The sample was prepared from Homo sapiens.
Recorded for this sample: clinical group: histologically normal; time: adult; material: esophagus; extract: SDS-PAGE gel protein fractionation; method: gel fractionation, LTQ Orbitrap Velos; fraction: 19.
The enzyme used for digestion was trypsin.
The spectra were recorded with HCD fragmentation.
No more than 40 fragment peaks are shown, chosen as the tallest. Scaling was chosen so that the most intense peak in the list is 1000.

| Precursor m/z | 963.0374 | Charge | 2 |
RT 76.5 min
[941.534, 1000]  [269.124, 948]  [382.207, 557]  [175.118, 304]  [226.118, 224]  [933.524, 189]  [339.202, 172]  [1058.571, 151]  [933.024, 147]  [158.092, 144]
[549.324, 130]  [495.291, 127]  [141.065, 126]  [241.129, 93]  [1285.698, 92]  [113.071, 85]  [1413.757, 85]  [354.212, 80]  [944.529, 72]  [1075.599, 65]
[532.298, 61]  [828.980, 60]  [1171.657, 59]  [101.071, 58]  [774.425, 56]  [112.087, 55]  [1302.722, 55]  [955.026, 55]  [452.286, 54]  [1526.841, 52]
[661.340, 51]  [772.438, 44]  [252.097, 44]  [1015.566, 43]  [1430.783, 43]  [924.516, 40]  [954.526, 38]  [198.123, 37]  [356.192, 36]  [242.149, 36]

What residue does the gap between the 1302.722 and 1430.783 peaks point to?
The step is 128.061; glutamine (Q) has residue mass 128.059 and matches it.

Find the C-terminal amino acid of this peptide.
Arginine [R].

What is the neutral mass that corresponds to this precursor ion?
With 1.00728 as the proton mass, (m/z − 1.00728) × 2 = 1924.060 Da.

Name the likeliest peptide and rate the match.
- [+43.0058]-PQLLQNINGIIEAFRR: secure

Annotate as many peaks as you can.
269.124 -> b2 | 382.207 -> b3 | 175.118 -> y1 | 1058.571 -> y9-NH3 | 158.092 -> y1-NH3 | 549.324 -> y4 | 495.291 -> b4 | 141.065 -> b1 | 241.129 -> a2 | 1285.698 -> y11-NH3 | 113.071 -> a1 | 1413.757 -> y12-NH3 | 354.212 -> a3 | 944.529 -> y8-NH3 | 1075.599 -> y9 | 532.298 -> y4-NH3 | 828.980 -> y14(2+) | 1171.657 -> y10-NH3 | 101.071 -> Q immonium | 774.425 -> y6-NH3 | 112.087 -> R-NH3 immonium | 1302.722 -> y11 | 955.026 -> p-NH3(2+)+i | 1526.841 -> y13-NH3 | 661.340 -> y5-NH3 | 772.438 -> y13(2+) | 252.097 -> b2-NH3 | 1430.783 -> y12 | 954.526 -> p-NH3(2+) | 356.192 -> int. LQN | 242.149 -> int. QL

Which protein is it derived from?
Cornulin (CRNN, Q9UBG3), residues 2 to 17.

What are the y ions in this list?
y1, y4, y9, y11, y12, y13 and y14.

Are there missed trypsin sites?
Total missed: 1 (after R15).

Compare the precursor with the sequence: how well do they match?
The error is -2.1 ppm relative to the theoretical m/z of 963.0394.